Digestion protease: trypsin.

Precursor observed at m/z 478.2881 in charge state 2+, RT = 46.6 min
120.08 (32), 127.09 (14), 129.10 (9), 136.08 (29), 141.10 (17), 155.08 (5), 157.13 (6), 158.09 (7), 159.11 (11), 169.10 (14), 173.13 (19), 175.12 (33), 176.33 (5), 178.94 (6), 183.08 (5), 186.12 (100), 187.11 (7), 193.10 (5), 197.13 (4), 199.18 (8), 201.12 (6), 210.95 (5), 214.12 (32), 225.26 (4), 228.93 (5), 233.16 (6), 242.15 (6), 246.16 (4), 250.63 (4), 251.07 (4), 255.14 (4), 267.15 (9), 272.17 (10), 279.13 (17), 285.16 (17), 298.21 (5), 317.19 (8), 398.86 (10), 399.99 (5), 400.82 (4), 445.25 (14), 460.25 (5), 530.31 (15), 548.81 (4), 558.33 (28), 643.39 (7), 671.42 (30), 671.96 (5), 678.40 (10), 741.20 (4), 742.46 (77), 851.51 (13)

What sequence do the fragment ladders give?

Precursor: m/z 478.2881; charge: 2+; neutral mass: 954.562 Da.

Here is the y series, read from the C-terminus and starting from water plus a proton (19.018):
y1 175.12: +156.10 = R
y2 246.16: +71.04 = A
y3 317.19: +71.03 = A
y4 445.25: +128.06 = Q
y5 558.33: +113.08 = L/I
y6 671.42: +113.09 = L/I
y7 742.46: +71.04 = A
The whole peptide (MH+) lies 213.11 above the last y ion, matching possibly G + R, or N + V (order not shown)

b series, reading in from the N-terminus, initial value a proton (1.007):
b2 214.12: +213.11 = possibly G + R, or N + V (order not shown)
b3 285.16: +71.04 = A

So far the sequence reads <213.11>ALLQAAR, with masses in place of the unread parts. L is written for L/I.

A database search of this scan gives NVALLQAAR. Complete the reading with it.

213.11 = NV (calculated 213.111)
Whole peptide: calculated 954.561 Da, measured 954.562.

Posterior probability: 99%
Fragment matches: y1-NH3 = 158.09, y1 = 175.12, a2 = 186.12, b2 = 214.12, int. LQ = 242.15, y2 = 246.16, b3-H2O = 267.15, b3 = 285.16, int. ALL = 298.21, y3 = 317.19, y4 = 445.25, y5 = 558.33, y6 = 671.42, y7 = 742.46